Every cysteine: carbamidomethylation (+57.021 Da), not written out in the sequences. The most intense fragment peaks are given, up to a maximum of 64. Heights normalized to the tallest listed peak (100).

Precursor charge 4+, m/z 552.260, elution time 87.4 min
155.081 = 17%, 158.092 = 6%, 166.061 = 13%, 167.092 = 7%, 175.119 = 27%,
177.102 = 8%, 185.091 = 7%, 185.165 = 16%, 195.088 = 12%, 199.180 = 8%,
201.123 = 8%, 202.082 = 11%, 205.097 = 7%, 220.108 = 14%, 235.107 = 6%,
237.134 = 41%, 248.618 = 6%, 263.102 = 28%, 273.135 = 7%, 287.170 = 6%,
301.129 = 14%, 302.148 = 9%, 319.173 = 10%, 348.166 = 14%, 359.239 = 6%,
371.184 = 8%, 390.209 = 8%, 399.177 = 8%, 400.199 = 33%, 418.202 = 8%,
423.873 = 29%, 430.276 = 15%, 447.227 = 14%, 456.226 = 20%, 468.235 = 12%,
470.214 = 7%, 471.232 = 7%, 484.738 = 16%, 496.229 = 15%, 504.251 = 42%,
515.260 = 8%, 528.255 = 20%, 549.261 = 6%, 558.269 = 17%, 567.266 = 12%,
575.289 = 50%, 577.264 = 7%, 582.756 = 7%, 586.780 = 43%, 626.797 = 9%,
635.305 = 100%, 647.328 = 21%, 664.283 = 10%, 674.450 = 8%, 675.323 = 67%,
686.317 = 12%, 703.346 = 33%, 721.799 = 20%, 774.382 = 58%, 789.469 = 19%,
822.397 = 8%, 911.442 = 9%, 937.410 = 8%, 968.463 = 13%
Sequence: VHYAGFFDPGFGHAQAGGAGSR, 99%
PTMs: none; Chemical formula: C100H136N30O28; Share of listed intensity explained: 79%; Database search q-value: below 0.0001; Taxon: Ruegeria pomeroyi; Measured neutral mass: 2205.011 Da
Peak labels: 635.305 [y14++], 675.323 [b6], 774.382 [y9], 575.289 [y7], 586.780 [y13++], 504.251 [y6], 237.134 [b2], 400.199 [b3], 703.346 [y8], 423.873 [y14+++], 263.102 [internal-FD], 175.119 [y1], 647.328 [a6], 456.226 [y10++], 528.255 [b5], 155.081 [internal-PG], 558.269 [y12++], 484.738 [y11++], 496.229 [internal-PGFGH], 447.227 [y5], 301.129 [internal-HY], 968.463 [y11], 195.088 [internal-GH], 686.317 [y8-NH3], 567.266 [internal-PGFGHA], 319.173 [y3], 626.797 [y14-NH3++], 911.442 [y10], 302.148 [y3-NH3], 399.177 [internal-GFGH], 937.410 [b8], 822.397 [b7], 177.102 [internal-GF-CO], 390.209 [y4], 273.135 [internal-HY-CO], 167.092 [internal-GH-CO], 471.232 [b4], 205.097 [internal-GF], 235.107 [internal-YA], 158.092 [y1-NH3], 549.261 [y12-H2O++]

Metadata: Organisms in this study: Alteromonas macleodii and Ruegeria pomeroyi DSS-3. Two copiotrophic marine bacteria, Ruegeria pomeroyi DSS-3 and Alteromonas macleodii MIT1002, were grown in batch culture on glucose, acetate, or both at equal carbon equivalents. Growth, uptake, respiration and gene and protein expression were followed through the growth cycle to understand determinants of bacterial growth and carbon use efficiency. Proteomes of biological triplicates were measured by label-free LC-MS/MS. Sample details: strain: DSS-3; material: cells; medium: acetate. Digestion of the proteins employed trypsin. Measurements were performed with Orbitrap Fusion as the instrument.